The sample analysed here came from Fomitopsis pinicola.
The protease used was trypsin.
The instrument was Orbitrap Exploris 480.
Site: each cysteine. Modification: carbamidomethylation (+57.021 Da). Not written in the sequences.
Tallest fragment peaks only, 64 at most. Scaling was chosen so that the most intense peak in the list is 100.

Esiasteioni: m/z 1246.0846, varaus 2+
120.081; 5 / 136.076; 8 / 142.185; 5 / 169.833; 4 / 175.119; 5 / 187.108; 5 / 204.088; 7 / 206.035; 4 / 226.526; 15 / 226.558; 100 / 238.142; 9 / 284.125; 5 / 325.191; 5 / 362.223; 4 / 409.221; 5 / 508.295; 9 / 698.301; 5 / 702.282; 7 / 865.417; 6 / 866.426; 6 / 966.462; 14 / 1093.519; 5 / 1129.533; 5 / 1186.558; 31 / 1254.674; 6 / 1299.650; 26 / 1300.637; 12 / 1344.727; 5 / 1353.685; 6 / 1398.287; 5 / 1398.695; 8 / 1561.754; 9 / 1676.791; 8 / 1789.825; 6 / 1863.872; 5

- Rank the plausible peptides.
  DVSEAEALDYVLGYTGANDVSFR (almost certain)

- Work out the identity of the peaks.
  - Imm-F, 120.081
- Imm-Y, 136.076
- y1, 175.119
- a2, 187.108
- b3-H2O, 284.125
- y3, 409.221
- y4, 508.295
- b7, 702.282
- y8, 865.417
- y8 iso1, 866.426
- y9, 966.462
- y10, 1129.533
- y11, 1186.558
- y12, 1299.650
- y13, 1398.695
- y14, 1561.754
- y15, 1676.791